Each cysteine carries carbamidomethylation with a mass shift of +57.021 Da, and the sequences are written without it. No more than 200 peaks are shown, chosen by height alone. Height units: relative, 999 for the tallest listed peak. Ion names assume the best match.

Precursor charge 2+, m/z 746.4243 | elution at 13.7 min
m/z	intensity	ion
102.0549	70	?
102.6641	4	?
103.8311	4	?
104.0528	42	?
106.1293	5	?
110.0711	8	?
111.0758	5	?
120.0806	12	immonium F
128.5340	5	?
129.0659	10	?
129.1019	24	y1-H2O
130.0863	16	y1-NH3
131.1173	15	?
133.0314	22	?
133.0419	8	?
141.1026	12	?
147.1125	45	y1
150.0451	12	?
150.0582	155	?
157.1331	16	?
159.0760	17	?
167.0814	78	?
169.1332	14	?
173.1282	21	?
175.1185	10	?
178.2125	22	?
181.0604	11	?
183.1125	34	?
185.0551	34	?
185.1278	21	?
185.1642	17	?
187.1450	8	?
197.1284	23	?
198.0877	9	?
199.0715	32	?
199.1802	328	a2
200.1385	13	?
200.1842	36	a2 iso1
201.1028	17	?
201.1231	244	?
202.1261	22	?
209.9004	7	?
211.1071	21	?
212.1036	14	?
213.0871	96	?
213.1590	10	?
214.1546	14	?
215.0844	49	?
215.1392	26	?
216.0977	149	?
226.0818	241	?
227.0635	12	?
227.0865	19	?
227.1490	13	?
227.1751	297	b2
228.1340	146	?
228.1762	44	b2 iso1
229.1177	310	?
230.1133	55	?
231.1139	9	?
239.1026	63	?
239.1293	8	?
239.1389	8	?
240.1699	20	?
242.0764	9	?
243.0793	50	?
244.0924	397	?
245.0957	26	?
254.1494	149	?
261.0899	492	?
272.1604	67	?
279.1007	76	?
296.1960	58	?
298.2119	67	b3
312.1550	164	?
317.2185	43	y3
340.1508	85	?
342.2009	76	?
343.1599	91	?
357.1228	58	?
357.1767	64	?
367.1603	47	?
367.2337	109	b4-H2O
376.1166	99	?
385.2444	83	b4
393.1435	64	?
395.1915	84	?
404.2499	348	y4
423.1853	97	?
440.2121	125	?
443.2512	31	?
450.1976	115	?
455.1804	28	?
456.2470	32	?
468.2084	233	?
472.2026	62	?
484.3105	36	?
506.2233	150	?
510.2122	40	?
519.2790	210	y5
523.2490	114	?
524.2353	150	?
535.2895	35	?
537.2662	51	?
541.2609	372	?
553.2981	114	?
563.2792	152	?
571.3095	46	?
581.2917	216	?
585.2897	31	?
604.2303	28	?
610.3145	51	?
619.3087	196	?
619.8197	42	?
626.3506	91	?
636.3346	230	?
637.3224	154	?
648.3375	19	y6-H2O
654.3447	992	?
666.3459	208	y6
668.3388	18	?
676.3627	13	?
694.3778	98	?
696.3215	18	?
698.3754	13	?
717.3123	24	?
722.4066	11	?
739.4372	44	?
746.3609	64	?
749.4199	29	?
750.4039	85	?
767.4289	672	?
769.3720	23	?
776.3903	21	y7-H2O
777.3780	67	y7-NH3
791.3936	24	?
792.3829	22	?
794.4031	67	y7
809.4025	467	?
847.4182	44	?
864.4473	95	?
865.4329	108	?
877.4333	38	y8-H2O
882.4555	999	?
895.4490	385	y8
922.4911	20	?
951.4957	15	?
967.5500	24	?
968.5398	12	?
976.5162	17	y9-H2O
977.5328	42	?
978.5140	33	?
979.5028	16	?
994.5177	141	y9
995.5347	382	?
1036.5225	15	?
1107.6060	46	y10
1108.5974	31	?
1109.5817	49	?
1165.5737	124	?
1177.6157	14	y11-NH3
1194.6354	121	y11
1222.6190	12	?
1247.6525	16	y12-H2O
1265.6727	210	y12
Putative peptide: ILASLVTQFDSGLK
Estimated probability: 99%
PTMs: none
Bond coverage: 11 of 13
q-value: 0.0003

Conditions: Proteins were subjected to digestion with trypsin. Acquired on Orbitrap Fusion Lumos.